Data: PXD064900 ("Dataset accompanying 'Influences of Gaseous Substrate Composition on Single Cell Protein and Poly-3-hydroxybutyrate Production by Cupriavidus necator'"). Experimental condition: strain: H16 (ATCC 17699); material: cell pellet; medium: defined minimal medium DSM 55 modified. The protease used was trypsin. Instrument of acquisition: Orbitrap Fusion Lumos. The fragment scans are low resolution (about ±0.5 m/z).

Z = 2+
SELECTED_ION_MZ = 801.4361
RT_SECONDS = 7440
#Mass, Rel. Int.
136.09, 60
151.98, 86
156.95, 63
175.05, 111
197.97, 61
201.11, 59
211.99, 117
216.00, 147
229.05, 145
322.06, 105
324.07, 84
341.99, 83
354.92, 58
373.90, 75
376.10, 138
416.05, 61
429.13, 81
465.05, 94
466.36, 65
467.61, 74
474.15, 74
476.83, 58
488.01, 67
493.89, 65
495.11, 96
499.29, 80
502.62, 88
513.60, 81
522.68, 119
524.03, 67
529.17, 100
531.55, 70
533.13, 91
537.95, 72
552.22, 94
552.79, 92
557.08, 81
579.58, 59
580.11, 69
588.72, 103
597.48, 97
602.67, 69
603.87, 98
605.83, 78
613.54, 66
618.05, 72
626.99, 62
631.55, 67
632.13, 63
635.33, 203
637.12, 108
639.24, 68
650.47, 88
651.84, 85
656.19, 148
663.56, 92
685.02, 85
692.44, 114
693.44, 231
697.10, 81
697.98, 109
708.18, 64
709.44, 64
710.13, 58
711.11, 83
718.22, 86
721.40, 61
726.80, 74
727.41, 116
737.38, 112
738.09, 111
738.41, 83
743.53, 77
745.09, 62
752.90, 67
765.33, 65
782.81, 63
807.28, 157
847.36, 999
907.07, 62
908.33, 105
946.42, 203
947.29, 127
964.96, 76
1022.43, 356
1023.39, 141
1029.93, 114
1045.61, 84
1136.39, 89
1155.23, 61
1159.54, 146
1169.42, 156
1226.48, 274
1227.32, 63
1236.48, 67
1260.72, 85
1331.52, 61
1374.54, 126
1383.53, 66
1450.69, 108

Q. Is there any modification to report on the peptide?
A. None to report.

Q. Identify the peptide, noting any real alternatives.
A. GGINTNVVPDLVTFR
Match probability: 99%

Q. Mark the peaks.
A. 175.05 y1 +R, 322.06 y2 +F, 635.33 y5 +LVT, 847.36 y7 +PD, 946.42 y8 +V, 1045.61 y9 +V, 1159.54 y10 +N, 1260.72 y11 +T, 1374.54 y12 +N, 341.99 b4, 557.08 b6 +TN, 656.19 b7 +V, 156.95 y1-18, 324.07 b4-18, 639.24 b7-17, 737.38 b8-18, 529.17 a6, 947.29 y8 iso1

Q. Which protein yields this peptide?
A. M20/M25/M40 family metallo-hydrolase (H16_A3588, Q0K5S5), residues 274 to 288.

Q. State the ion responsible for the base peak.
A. m/z 847.36 represents y7, namely the last 7 residues (PDLVTFR), charge 1+.

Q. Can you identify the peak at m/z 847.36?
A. Assignment for m/z 847.36: y7, i.e. the last 7 residues (PDLVTFR), charge 1+.

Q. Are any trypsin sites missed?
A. No missed cleavages.